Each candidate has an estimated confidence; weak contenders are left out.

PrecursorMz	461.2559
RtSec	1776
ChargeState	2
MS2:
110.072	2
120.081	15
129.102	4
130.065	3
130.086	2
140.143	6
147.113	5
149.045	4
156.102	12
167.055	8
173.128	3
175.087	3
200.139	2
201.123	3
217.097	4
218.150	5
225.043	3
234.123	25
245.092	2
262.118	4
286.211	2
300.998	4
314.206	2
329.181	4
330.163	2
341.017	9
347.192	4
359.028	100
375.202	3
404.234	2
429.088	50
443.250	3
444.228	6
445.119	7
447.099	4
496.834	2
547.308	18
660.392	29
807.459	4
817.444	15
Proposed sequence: NFLK(lac)EAK (90%)
Modifications: lactylation on K4
Chemical formula: C42H68N10O13
Calculated mass: 920.4967 Da
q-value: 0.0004
Order not fixed by the main ion series: none
Peak annotations: 147.113: y1, 218.150: y2, 347.192: y3, 547.308: y4, 660.392: y5, 807.459: y6, 404.234: y6++, 262.118: b2, 375.202: b3, 129.102: y1-H2O, 130.086: y1-NH3, 200.139: y2-H2O, 201.123: y2-NH3, 329.181: y3-H2O, 330.163: y3-NH3, 245.092: b2-NH3, 234.123: a2, 443.250: internal LK(lac)E, 120.081: F immonium

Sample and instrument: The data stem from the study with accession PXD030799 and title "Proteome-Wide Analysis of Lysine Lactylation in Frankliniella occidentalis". Source species: Frankliniella sp. BIOUG14947-G11. Conditions of this sample: material: whole insect; extract: anti-lactyllysine immunoaffinity enrichment. Enzyme: trypsin. Run on Q Exactive HF, fragmented with HCD.